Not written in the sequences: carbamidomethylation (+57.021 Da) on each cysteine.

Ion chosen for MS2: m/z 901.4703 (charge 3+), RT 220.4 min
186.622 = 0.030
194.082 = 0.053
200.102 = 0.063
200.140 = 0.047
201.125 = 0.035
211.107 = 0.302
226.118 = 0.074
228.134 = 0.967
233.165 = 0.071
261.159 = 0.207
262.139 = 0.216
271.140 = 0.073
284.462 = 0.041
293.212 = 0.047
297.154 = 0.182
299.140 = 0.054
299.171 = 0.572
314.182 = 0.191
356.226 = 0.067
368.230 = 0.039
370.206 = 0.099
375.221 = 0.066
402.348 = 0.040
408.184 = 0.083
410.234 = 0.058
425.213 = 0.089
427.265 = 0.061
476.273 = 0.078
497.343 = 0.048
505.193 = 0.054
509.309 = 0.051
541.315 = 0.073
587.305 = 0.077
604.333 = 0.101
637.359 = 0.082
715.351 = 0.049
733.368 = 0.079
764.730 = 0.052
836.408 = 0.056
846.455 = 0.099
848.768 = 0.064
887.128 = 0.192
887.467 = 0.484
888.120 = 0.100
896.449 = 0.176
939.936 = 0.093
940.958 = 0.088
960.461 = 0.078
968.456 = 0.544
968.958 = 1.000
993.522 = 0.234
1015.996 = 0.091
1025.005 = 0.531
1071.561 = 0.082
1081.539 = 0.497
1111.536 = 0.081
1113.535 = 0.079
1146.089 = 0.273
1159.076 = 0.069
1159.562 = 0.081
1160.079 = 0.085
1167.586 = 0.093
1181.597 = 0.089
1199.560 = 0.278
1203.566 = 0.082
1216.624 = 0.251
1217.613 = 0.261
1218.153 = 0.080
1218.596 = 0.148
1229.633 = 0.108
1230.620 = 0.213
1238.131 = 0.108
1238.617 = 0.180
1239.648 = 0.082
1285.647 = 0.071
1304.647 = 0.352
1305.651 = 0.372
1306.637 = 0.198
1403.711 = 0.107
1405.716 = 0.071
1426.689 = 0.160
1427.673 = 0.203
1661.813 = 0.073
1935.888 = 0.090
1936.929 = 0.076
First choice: VQAAK[Carbamyl]LLGSMEQVSSHFLEQTLDK
Assignment confidence: 99%
Formula: C117H192N32O39S
Error: +5.4 ppm
Backbone bonds with an ion: 17 of 23
Observed mass: 2701.389 Da
Ions assigned:
| m/z | ion |
|---|---|
| 968.958 | y17++ isotope |
| 228.134 | b2+ |
| 299.171 | b3+ |
| 968.456 | y17++ |
| 1025.005 | y18++ |
| 1081.539 | y19++ |
| 1305.651 | y11+ isotope |
| 1304.647 | y11+ |
| 211.107 | b2-NH3+ |
| 1217.613 | y10+ |
| 993.522 | y8+ |
| 262.139 | y2+ |
| 261.159 | int FL |
| 314.182 | int AAK[Carbamyl] |
| 1229.633 | y22-NH3++ |
| 1238.131 | y22++ |
| 1403.711 | y12+ |
| 604.333 | y5+ |
| 370.206 | b4+ |
| 846.455 | y7+ |
| 939.936 | y16++ |
| 1015.996 | y18-H2O++ |
| 1935.888 | y17+ |
| 637.359 | b6-NH3+ |
| 733.368 | y6+ |
| 476.273 | y4+ |
| 587.305 | y5-NH3+ |
| 271.140 | int QAA |
| 541.315 | b5+ |
| 233.165 | int FL-CO |
| 356.226 | int AK[Carbamyl]L |
| 375.221 | y3+ |
| 200.102 | int QA |
| 427.265 | int AAK[Carbamyl]L |
| 715.351 | y6-H2O+ |
| 200.140 | a2+ |

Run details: Sample from Homo sapiens. Recorded for this sample: strain: LoVo. Proteolysis: trypsin. Ions fragmented via HCD.